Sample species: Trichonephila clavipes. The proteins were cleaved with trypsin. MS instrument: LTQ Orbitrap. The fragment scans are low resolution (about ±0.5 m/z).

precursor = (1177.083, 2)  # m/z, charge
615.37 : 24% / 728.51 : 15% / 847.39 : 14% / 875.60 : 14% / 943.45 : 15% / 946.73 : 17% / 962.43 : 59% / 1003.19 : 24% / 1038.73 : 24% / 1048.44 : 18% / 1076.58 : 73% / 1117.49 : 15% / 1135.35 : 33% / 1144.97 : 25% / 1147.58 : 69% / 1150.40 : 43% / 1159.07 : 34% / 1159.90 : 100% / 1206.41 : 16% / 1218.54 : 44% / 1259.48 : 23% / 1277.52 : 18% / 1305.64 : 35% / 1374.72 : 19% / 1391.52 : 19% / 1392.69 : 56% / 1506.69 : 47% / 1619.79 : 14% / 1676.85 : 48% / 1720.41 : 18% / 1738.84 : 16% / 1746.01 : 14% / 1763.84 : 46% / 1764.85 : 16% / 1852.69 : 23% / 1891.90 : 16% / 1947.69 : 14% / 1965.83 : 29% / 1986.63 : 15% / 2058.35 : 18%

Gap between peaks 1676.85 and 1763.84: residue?
It works out to 86.99, which fits serine (S) (residue mass 87.03).

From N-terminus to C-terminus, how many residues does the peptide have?
Length: 22 residues.

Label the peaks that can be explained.
615.37 -> y5 | 728.51 -> y6 | 875.60 -> y7 | 962.43 -> y8 | 1076.58 -> y9 | 1147.58 -> y10 | 1218.54 -> y11 | 1305.64 -> y12 | 1392.69 -> y13 | 1506.69 -> y14 | 1619.79 -> y15 | 1676.85 -> y16 | 1763.84 -> y17 | 1891.90 -> y18 | 946.73 -> y18^2 | 1003.19 -> y19^2 | 1038.73 -> y20^2 | 847.39 -> b8 | 1048.44 -> b10 | 1135.35 -> b11 | 1206.41 -> b12 | 1277.52 -> b13 | 1391.52 -> b14 | 1738.84 -> b17 | 1852.69 -> b18 | 1965.83 -> b19 | 943.45 -> b9-H2O | 1117.49 -> b11-H2O | 1259.48 -> b13-H2O | 1374.72 -> y13-H2O or b14-NH3 | 1764.85 -> y17 iso1

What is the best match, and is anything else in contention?
NYALQSGLNSSAANSM[Oxidation]LNLVNR (99%)